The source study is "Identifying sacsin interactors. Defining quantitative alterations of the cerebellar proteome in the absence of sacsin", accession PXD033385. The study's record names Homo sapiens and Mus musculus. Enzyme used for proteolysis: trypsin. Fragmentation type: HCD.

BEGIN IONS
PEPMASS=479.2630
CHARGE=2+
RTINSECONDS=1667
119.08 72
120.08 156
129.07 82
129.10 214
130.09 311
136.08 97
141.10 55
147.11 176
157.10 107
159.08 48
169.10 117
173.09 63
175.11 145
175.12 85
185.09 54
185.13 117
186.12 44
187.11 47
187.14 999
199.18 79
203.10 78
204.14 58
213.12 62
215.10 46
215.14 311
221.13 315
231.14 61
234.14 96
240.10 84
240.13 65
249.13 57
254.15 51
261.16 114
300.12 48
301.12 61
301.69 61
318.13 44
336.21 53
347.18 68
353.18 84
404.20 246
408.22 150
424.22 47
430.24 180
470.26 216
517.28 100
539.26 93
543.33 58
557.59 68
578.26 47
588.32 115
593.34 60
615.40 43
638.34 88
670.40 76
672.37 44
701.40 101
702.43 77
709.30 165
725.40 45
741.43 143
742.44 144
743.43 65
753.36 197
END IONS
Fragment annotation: y1 at 147.11, y3 at 347.18, y4 at 404.20, y5 at 517.28, y6 at 588.32, y7 at 701.40, y1-H2O at 129.10, y1-NH3 at 130.09, b2-NH3 at 240.10, b3-NH3 at 353.18, b4-NH3 at 424.22, b6-H2O at 593.34, p-H2O++ at 470.26
Peptide call: QQLAIGPCK
Estimated confidence: 99%
Could also be: none in contention
Mods: none
Monoisotopic mass: 956.5113 Da
Precursor error: +0.1 ppm
Matched intensity: 24%
Backbone bonds with an ion: 6 of 8
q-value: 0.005
Measured neutral mass: 956.511 Da
Order not fixed by the main ion series: P7-C8